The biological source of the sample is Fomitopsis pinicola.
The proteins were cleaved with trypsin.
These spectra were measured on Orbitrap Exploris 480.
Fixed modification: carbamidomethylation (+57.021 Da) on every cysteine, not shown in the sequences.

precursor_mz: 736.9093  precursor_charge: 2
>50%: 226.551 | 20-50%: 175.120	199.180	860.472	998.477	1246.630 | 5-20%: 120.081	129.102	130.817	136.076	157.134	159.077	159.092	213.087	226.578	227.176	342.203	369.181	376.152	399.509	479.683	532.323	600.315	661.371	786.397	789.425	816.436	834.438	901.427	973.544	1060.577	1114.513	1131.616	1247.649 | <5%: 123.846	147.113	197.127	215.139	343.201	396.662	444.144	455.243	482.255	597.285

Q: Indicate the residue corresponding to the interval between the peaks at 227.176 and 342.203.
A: Gap: 115.027 | Match: aspartate (D) | Residue mass: 115.027

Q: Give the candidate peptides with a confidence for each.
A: ILDASLAQEPIFR (prob. 99%)

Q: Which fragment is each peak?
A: 120.081: imm. F, 159.077: internal AS, 175.120: y1+, 199.180: a2+, 227.176: b2+, 342.203: b3+, 482.255: b5-H2O+, 532.323: y4+, 661.371: y5+, 789.425: y6+, 860.472: y7+, 973.544: y8+, 1060.577: y9+, 1131.616: y10+, 1246.630: y11+

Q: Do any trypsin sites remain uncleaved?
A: Count: 0.

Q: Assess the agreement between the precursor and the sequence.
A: m/z (calc) = 736.9090; error = +0.4 ppm.